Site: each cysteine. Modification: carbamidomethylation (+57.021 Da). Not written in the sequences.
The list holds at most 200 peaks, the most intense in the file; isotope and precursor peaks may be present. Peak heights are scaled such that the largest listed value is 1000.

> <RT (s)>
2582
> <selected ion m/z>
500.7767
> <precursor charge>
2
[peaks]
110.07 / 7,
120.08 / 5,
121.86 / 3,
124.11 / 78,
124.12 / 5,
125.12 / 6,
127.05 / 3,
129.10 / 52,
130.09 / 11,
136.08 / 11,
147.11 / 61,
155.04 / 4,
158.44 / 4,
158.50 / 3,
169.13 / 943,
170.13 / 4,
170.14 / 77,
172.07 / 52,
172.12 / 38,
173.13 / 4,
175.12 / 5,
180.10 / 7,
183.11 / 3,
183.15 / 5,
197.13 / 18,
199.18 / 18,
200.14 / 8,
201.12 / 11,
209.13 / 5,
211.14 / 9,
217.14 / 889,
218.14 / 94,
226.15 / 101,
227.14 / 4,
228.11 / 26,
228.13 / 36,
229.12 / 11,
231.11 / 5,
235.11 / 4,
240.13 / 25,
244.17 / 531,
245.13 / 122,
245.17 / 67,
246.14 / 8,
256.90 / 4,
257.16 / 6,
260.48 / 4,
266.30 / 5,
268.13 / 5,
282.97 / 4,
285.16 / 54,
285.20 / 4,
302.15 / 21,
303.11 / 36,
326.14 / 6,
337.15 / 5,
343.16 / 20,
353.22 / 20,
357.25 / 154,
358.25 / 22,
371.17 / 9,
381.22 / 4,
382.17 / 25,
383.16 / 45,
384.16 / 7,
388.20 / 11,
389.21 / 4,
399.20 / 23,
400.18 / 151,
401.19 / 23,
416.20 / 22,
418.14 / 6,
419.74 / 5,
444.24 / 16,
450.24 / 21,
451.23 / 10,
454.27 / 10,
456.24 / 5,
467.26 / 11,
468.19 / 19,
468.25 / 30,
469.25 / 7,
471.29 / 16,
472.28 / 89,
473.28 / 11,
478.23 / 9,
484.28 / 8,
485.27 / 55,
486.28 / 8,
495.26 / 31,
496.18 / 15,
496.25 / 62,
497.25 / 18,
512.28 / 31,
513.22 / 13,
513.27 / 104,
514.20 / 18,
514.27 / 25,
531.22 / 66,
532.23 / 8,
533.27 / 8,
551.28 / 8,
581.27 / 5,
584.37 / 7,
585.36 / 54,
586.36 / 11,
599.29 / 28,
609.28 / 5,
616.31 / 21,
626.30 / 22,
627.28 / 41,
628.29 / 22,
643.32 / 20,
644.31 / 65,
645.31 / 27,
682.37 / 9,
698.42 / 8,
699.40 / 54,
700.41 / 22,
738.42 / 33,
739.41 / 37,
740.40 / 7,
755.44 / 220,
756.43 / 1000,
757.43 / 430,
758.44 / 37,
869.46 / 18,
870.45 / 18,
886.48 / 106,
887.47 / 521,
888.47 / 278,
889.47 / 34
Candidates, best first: {"IMGNLN[Deamidated]LPK": 0.99}
Formula: C44H77N11O13S
Calculated mass: 999.5423 Da
Order taken from the database: none
Peak annotations: 129.10 y1-18 | 130.09 y1-17 | 147.11 y1 | 172.07 int. GN | 183.15 int. LP-28 | 200.14 int. NL-28 | 201.12 int. LN[Deamidated]-28 | 211.14 int. LP | 217.14 a2 | 218.14 a2 isotope | 226.15 y2-18 | 227.14 y2-17 | 228.13 int. NL | 229.12 int. LN[Deamidated] | 244.17 y2 | 245.13 b2 | 245.17 y2 isotope | 246.14 b2 isotope | 285.16 int. GNL | 302.15 b3 | 303.11 int. MGN | 343.16 int. NLN[Deamidated] | 357.25 y3 | 358.25 y3 isotope | 388.20 a4 | 400.18 int. GNLN[Deamidated] | 401.19 int. GNLN[Deamidated] isotope | 416.20 b4 | 444.24 y8^2 | 454.27 y4-18 | 456.24 int. NLN[Deamidated]L | 472.28 y4 | 473.28 y4 isotope | 585.36 y5 | 586.36 y5 isotope | 616.31 a6 | 626.30 b6-18 | 627.28 b6-17 | 628.29 b6-17 isotope | 644.31 b6 | 645.31 b6 isotope | 682.37 y6-17 | 699.40 y6 | 700.41 y6 isotope | 739.41 y7-17 | 756.43 y7 | 757.43 y7 isotope | 758.44 y7 2nd isotope | 870.45 y8-17 | 887.47 y8 | 888.47 y8 isotope | 889.47 y8 2nd isotope

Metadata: The biological source of the sample is Homo sapiens. Proteolysis: trypsin. The spectra were recorded with HCD fragmentation.